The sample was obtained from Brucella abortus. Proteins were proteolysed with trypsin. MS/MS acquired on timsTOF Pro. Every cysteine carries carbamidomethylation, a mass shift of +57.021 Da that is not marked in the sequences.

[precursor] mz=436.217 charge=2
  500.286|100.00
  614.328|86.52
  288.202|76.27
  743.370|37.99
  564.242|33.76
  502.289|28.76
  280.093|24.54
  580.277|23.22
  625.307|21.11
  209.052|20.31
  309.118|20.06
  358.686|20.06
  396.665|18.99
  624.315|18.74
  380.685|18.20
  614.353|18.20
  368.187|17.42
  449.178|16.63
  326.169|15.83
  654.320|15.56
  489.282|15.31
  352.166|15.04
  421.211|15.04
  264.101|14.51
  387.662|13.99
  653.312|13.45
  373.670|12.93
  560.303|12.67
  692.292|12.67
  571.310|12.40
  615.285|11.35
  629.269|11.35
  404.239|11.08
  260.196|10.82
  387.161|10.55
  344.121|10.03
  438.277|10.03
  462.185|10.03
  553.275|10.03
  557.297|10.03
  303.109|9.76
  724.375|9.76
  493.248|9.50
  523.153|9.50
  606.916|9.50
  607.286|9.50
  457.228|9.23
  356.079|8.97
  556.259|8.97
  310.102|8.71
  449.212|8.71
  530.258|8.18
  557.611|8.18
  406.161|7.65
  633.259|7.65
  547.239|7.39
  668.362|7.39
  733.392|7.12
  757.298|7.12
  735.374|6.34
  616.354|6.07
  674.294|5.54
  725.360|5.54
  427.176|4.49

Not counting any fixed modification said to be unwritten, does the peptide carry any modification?
No reportable modification.

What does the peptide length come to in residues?
The peptide is 8 residues long.

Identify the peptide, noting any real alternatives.
GAENPDLR
Confidence: 0.99

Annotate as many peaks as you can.
500.286 y4, 614.328 y5, 288.202 y2, 743.370 y6, 326.169 int(PDL), 725.360 y6-18

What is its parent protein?
Arginine--tRNA ligase (argS, Q57DN0), residues 538 to 545.

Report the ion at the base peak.
The m/z 500.286 peak is y4, meaning the last 4 residues (PDLR), charge 1+.

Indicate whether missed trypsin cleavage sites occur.
Zero.